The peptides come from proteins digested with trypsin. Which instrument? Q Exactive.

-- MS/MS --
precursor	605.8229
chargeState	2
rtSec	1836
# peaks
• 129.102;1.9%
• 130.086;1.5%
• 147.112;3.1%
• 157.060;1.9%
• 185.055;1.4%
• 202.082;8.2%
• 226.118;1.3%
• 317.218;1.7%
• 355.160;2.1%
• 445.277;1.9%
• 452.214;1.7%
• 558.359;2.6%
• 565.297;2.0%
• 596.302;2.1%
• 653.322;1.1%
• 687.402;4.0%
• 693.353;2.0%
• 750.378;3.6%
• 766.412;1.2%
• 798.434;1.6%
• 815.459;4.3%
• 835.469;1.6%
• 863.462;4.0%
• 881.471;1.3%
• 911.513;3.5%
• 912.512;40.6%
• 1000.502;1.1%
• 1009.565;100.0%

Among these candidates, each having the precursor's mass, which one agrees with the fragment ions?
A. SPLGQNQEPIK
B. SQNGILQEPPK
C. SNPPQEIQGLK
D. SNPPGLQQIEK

The answer is C. Looking at matched b and y ions, we get 1 for A, 1 for B, 9 for C and 5 for D.

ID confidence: 99%
Peak annotations: 1009.57 y(9) | 912.51 y(8) | 202.08 b(2) | 815.46 y(7) | 687.40 y(6) | 147.11 y(1) | 558.36 y(5) | 596.30 internal PQEIQ | 355.16 internal PQE | 565.30 internal PPQEI | 693.35 internal PPQEIQ | 445.28 y(4) | 129.10 y(1)-H2O | 452.21 internal PPQE | 317.22 y(3) | 798.43 y(7)-NH3 | 130.09 y(1)-NH3 | 185.06 b(2)-NH3 | 226.12 internal PQ | 653.32 internal PQEIQG